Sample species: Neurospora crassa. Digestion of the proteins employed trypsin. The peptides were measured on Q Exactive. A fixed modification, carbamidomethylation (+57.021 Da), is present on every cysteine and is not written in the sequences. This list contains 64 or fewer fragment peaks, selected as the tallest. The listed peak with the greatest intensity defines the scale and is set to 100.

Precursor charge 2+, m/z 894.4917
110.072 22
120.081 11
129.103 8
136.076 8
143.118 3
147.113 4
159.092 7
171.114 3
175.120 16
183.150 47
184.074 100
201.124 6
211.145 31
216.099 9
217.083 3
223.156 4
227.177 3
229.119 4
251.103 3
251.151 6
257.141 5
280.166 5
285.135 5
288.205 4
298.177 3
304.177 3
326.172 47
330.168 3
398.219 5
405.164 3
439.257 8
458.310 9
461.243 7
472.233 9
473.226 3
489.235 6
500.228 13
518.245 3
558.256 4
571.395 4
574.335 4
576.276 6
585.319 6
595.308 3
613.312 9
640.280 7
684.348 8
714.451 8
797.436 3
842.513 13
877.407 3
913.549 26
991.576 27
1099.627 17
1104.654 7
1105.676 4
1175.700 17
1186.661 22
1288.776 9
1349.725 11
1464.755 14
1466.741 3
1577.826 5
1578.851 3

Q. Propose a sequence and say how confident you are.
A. SQFHLALPLFFQALR
Conf.: very likely

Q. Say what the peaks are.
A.
110.072 → immonium H
120.081 → immonium F
175.120 → y1+
216.099 → b2+
288.205 → y2+
398.219 → int. FHL
439.257 → y7-NH3++
472.233 → a4+
500.228 → b4+
585.319 → a5+
595.308 → b5-H2O+
613.312 → b5+
684.348 → b6+
797.436 → b7+
991.576 → y8+
1104.654 → y9+
1175.700 → y10+
1288.776 → y11+

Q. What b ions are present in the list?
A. b2, b4, b5, b6 and b7.